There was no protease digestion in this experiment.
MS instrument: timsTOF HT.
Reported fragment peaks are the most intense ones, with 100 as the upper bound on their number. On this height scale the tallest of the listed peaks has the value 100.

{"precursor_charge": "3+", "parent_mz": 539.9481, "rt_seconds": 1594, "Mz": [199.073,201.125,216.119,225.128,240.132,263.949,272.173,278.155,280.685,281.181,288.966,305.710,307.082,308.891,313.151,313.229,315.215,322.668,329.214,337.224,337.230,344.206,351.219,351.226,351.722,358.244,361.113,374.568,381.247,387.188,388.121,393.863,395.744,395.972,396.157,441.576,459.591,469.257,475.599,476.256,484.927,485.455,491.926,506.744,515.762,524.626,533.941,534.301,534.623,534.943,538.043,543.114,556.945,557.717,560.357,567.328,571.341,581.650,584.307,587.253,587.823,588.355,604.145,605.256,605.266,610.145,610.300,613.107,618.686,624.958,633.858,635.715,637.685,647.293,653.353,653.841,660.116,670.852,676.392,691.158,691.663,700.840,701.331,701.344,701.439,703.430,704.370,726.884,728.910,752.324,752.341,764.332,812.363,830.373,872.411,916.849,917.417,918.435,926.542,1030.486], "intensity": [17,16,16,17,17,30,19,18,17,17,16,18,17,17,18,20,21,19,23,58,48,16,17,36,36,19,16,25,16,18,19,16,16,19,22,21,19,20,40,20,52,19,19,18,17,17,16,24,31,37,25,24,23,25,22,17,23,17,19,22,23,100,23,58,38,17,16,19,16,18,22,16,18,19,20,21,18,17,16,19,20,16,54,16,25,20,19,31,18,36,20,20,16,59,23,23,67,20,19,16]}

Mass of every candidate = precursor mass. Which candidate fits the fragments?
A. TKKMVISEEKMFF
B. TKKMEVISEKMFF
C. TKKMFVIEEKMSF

The answer is A.

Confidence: 99%
Peak annotations:
m/z 313.15: y2
m/z 351.22: b6²⁺
m/z 358.24: b3
m/z 387.19: int. EEK
m/z 506.74: y8-H2O²⁺
m/z 533.94: parent-H2O³⁺
m/z 560.36: a5
m/z 587.82: b10²⁺
m/z 588.36: b5
m/z 653.35: b11²⁺
m/z 701.33: y5
m/z 701.44: b6
m/z 726.88: b12²⁺
m/z 812.36: y6-H2O
m/z 830.37: y6
m/z 917.42: y7
m/z 1030.49: y8